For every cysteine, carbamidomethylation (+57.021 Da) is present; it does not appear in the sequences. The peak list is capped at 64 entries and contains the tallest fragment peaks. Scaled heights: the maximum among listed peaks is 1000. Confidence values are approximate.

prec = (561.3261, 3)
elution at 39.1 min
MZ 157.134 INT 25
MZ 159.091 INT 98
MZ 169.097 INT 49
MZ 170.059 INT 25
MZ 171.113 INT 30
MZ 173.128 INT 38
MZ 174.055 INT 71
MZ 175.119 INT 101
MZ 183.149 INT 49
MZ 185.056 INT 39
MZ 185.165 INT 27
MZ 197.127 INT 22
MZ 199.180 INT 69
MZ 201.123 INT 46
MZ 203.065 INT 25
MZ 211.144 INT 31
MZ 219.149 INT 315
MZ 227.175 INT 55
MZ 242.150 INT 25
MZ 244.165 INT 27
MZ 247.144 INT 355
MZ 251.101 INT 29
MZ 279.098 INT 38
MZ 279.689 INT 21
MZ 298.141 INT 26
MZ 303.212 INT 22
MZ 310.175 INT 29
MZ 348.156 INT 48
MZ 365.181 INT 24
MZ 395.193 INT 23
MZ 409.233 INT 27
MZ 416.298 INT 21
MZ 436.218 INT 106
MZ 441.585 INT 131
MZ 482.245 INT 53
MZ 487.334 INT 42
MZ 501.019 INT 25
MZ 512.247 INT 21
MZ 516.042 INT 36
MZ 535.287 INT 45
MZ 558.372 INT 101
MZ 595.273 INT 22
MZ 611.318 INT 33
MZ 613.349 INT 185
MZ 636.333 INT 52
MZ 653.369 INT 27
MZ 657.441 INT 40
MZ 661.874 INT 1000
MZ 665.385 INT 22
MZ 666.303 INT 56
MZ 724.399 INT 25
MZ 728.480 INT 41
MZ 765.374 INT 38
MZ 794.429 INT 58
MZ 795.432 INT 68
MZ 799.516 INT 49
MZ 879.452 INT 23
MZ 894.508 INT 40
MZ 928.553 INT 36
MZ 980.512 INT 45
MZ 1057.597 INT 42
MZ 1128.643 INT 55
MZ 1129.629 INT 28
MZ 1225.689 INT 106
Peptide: VFIPPAEEAAVAALKR (almost certain, 99%)
Modifications: none | Chemical formula: C78H128N20O21 | Bond coverage: 14 of 15 | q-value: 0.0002 | Precursor neutral mass: 1680.956 Da
Explained peaks:
169.10  PA internal
171.11  AV internal
175.12  y1
183.15  IP-CO internal
211.14  IP internal
219.15  a2
242.15  AAV internal
247.14  b2
279.69  y5++
298.14  PAE internal
303.21  y2
395.19  PPAE internal
416.30  y3
441.59  y13+++
487.33  y4
558.37  y5
595.27  PPAEEA internal
613.35  y12++
657.44  y6
661.87  y13++
728.48  y7
799.52  y8
928.55  y9
1057.60  y10
1128.64  y11
1225.69  y12

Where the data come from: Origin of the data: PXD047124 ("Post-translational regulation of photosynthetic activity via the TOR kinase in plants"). The sample was sourced from Nicotiana benthamiana. Proteins were cut into peptides with trypsin. The instrument in this experiment was Q Exactive; ions were fragmented by HCD.